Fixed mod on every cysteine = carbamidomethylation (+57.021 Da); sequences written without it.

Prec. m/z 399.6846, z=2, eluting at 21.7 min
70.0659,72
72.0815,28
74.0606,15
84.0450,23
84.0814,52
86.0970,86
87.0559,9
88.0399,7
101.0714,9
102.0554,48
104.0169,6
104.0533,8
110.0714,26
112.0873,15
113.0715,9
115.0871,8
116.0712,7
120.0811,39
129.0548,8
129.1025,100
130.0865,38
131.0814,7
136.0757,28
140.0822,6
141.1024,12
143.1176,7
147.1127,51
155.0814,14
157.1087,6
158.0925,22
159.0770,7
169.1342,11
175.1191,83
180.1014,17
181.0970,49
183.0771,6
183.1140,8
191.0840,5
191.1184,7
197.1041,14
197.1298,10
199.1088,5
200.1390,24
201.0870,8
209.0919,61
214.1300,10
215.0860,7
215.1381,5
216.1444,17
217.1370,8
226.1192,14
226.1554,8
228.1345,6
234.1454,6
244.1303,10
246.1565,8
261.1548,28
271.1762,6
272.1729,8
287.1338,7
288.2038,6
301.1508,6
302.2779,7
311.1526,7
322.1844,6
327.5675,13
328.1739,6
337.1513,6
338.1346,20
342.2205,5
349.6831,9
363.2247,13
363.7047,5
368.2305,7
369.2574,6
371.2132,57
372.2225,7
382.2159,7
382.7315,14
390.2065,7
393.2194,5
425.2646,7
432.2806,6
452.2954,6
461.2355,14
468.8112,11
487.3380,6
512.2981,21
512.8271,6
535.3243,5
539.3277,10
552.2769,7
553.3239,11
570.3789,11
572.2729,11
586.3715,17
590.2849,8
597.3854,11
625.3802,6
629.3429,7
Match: [Gln->pyro-Glu]-QPEAENK [0.95]
Monoisotopic mass: 797.3555 Da; Explained intensity: 37%; Bonds covered: 4 of 6; Source protein: ATP synthase F0 sector subunit C (atpH, D1J793); Location: 42-48; Observed mass: 797.355 Da
Explained peaks:
70.07 → P immonium
84.05 → a1
84.08 → K-NH3 immonium
87.06 → N immonium
101.07 → Q immonium
102.06 → E immonium
129.10 → y1-H2O
130.09 → y1-NH3
147.11 → y1
181.10 → a2
191.08 → b2-H2O
209.09 → b2
244.13 → y2-NH3
261.15 → y2
338.13 → b3
461.24 → y4
572.27 → y5-H2O

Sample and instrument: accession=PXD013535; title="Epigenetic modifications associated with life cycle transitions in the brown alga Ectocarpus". This sample is of Ectocarpus siliculosus origin. Conditions of this sample: strain: Ec32; material: histones from isolated nuclei; extract: acid-extracted histones, SDS-PAGE gel band, protease digest. The digestion used trypsin. Spectra were recorded on Q Exactive HF-X using HCD fragmentation.